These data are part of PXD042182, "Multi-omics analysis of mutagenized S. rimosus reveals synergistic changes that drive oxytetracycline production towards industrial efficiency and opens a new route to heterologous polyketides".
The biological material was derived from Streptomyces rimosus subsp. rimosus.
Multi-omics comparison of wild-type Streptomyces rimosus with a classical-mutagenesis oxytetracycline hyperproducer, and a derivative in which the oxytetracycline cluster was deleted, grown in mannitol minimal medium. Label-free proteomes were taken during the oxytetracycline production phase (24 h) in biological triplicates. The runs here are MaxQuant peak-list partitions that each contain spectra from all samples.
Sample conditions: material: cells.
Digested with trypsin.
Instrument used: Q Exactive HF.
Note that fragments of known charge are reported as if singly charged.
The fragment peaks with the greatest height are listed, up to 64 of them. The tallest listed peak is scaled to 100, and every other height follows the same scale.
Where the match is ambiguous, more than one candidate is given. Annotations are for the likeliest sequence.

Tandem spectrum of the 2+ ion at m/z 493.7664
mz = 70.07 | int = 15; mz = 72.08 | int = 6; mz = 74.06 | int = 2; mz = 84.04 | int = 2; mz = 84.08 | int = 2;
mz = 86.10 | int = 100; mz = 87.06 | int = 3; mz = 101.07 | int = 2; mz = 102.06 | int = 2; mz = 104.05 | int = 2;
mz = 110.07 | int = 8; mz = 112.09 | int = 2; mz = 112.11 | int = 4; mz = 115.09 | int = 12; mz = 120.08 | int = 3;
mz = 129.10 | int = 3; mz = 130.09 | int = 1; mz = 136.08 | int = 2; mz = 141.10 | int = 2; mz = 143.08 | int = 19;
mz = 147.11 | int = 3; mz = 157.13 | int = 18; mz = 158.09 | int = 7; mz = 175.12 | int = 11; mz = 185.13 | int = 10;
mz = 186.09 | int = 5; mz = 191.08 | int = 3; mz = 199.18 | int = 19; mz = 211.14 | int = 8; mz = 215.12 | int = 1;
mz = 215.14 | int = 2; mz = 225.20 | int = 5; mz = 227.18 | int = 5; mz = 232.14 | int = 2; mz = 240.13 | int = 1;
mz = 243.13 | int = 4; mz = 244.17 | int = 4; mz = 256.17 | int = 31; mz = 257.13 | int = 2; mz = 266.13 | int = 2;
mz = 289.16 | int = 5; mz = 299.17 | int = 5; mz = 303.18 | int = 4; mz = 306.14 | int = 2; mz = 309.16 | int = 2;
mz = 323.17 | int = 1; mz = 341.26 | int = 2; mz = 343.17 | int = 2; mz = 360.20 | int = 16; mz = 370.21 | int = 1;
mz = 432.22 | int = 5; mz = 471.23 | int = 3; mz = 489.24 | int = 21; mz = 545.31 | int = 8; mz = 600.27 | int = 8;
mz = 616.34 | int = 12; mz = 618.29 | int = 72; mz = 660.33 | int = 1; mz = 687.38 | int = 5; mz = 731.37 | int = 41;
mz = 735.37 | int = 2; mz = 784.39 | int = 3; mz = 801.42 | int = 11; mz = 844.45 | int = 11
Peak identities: y1 +R (175.12) | y2 +G (232.14) | y3 +G (289.16) | y4 +A (360.20) | y5 +E (489.24) | y6 +E (618.29) | y7 +I (731.37) | y8 +L (844.45) | b2 +AA (143.08) | b3 +L (256.17) | y1-NH3 (158.09) | y2-NH3 (215.12) | y4-NH3 (343.17) | y6-H2O (600.27) | a2 (115.09) | int AL-CO (157.13) | int AL (185.13) | int AGG (186.09) | int LI-CO (199.18) | int IE-CO (215.14) | int LI (227.18) | int IE (243.13) | Imm-E-H2O (84.04) | Imm-L/I (86.10) | Imm-E (102.06) | Imm-R-NH3 (112.09)
Possible sequences:
1. AALIEEAGGR, 99%
Mods: none; Calculated mass: 985.5193 Da; Bond coverage: 8 of 9; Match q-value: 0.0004; Protein match: (2E,6E)-farnesyl diphosphate synthase (SRIMR7_05800, A0ABY3YV57); Residues: 323-332; Species: Streptomyces rimosus; Measured neutral mass: 985.518 Da